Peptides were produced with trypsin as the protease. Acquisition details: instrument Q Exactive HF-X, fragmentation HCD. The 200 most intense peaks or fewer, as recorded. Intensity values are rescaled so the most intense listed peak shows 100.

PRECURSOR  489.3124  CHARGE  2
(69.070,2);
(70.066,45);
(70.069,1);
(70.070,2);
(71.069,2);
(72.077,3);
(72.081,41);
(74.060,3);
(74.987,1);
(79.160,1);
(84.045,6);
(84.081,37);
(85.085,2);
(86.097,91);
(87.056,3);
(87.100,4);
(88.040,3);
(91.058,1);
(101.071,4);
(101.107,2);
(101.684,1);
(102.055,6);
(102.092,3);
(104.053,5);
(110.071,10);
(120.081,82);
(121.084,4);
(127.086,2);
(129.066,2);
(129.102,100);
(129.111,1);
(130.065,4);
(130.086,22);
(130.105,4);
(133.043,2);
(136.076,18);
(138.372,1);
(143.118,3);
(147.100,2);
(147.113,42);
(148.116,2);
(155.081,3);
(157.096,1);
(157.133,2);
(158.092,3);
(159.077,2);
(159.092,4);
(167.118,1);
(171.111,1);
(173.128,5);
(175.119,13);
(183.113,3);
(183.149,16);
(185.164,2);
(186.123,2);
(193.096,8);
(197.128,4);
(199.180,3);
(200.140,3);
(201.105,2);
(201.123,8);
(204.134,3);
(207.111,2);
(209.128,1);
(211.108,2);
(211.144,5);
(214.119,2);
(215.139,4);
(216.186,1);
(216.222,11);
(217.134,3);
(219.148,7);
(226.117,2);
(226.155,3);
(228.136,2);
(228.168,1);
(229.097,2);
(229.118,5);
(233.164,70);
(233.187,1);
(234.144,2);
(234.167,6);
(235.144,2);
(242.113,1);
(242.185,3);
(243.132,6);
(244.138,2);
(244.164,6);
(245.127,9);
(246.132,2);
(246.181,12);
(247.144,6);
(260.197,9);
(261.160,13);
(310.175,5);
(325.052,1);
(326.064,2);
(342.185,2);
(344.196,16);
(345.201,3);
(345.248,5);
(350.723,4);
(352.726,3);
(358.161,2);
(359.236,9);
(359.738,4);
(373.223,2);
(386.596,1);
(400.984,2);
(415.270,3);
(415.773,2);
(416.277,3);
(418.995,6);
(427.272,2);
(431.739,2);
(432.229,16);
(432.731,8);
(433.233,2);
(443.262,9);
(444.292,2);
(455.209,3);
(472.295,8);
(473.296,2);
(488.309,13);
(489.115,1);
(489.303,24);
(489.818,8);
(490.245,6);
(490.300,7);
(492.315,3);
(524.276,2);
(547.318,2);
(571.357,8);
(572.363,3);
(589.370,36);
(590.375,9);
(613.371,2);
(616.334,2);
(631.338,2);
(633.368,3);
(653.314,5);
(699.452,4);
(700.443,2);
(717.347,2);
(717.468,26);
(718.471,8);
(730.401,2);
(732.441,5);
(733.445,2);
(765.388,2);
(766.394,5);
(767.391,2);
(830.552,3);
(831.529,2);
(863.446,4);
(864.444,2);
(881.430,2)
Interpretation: FIKPFVVK
Match probability: 99%
Formula: C51H80N10O9; Mass error: -0.7 ppm; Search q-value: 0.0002; Residues whose order the peaks leave open: none
Marked peaks: 129.102 (y1-18), 86.097 (imm L/I), 120.081 (imm F), 233.164 (a2), 70.066 (imm P), 147.113 (y1), 72.081 (imm V), 84.081 (imm K-17), 589.370 (y5), 717.468 (y6), 130.086 (y1-17), 344.196 (internal-PFV), 261.160 (b2), 246.181 (y2), 245.127 (internal-PF), 590.375 (y5 13C), 359.236 (y6^2+), 443.262 (internal-PFVV), 472.295 (internal-KPFV), 718.471 (y6 13C), 219.148 (internal-FV-28), 247.144 (internal-FV), 234.167 (a2 13C), 732.441 (b6), 345.248 (y3), 121.084 (imm F 13C), 87.100 (imm L/I 13C), 350.723 (y6-17^2+), 359.738 (y6^2+ 13C), 242.185 (internal-IK), 830.552 (y7), 633.368 (b5), 492.315 (y4), 226.155 (internal-KP), 217.134 (internal-PF-28), 345.201 (internal-PFV 13C), 373.223 (internal-KPF), 473.296 (internal-KPFV 13C), 101.107 (imm K), 700.443 (y6-17), 148.116 (y1 13C), 831.529 (b7), 246.132 (internal-PF 13C), 235.144 (b4-17^2+), 733.445 (b6 13C), 71.069 (imm P 13C), 85.085 (imm K-17 13C), 228.168 (y2-18)